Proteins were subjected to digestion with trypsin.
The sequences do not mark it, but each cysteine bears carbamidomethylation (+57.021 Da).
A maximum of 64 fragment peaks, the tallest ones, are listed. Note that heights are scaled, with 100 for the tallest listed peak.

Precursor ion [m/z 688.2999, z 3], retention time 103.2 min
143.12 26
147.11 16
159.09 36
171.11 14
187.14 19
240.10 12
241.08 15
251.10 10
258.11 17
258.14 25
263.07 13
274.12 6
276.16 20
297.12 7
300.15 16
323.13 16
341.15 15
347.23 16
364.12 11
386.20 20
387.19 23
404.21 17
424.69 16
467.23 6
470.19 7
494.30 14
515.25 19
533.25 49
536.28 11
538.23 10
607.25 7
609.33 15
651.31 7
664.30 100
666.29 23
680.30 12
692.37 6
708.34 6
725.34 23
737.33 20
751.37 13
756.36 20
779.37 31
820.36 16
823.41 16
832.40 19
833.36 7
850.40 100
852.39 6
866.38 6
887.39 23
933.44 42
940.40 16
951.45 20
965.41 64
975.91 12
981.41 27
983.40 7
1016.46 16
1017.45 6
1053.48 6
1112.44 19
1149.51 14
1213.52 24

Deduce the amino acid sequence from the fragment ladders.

The precursor sits at m/z 688.2999 with charge 3+, so the neutral mass is 2061.878 Da.

y series, C-terminal end first, starting from the mass of water plus a proton (19.018):
y1 147.11: +128.09 = K
y2 276.16: +129.05 = E
y3 404.21: +128.05 = Q
y4 533.25: +129.04 = E
y5 664.30: +131.05 = M
y7 965.41: +301.11 = a gap that may be D + W (this step gives no order)
y8 1112.44: +147.03 = M(+15.99)
Going from the last y ion to the whole peptide (MH+): 950.45 = residues not identified by this step

b series, read from the N-terminus, beginning at a proton (1.007):
b2 171.11: +170.10 = a gap that may be A + V, or G + L/I (this step gives no order)
b3 300.15: +129.04 = E
b5 536.28: +236.13 = a gap that may be H + V (this step gives no order)
b6 651.31: +115.03 = D
b7 708.34: +57.03 = G
b8 779.37: +71.03 = A
b9 850.40: +71.03 = A
b10 951.45: +101.05 = T
b12 1213.52: +262.07 = a gap that may be D + M(+15.99), or M + M (this step gives no order)

From b 1213.52, y 965.41 and the neutral mass: 115.04 = D
From b 1213.52, y 664.30 and the neutral mass: 186.07 = W

Together the steps give [170.10 Da]E[236.13 Da]DGAATM[Oxidation]DWMEQEK, with each open stretch written as its mass.

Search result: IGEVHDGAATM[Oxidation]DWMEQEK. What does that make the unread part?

The gap of 170.10 is IG, calculated 170.106.
The gap of 236.13 is VH, calculated 236.127.
The peptide's calculated mass is 2061.877 Da.

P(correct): 0.85
Could also be: IGEVHDGAATMDWM[Oxidation]EQEK 0.10
Labelled peaks for the leading candidate:
a(2): 143.12
y(1): 147.11
Imm-W: 159.09
b(2): 171.11
EQ-H2O internal: 240.10
EQ internal: 258.11
y(2)-H2O: 258.14
M[Oxidation]D internal: 263.07
y(2): 276.16
b(3): 300.15
TM[Oxidation]D internal: 364.12
y(3)-H2O: 386.20
y(3)-NH3: 387.19
y(3): 404.21
b(10)-H2O++: 467.23
y(4)-H2O: 515.25
y(4): 533.25
b(5): 536.28
b(12)++: 607.25
b(6): 651.31
y(5): 664.30
b(7): 708.34
a(8): 751.37
b(8): 779.37
b(9)-H2O: 832.40
y(6)-NH3: 833.36
b(9): 850.40
b(10)-H2O: 933.44
b(10): 951.45
y(7): 965.41
y(8): 1112.44
b(12): 1213.52
Further peaks fit a co-eluting peptide: ETQEMM[Oxidation]DFSIK (2+, m/z 687.80): y(3) 347.23, y(4) 494.30, y(5) 609.33, y(6) 756.36, y(7) 887.39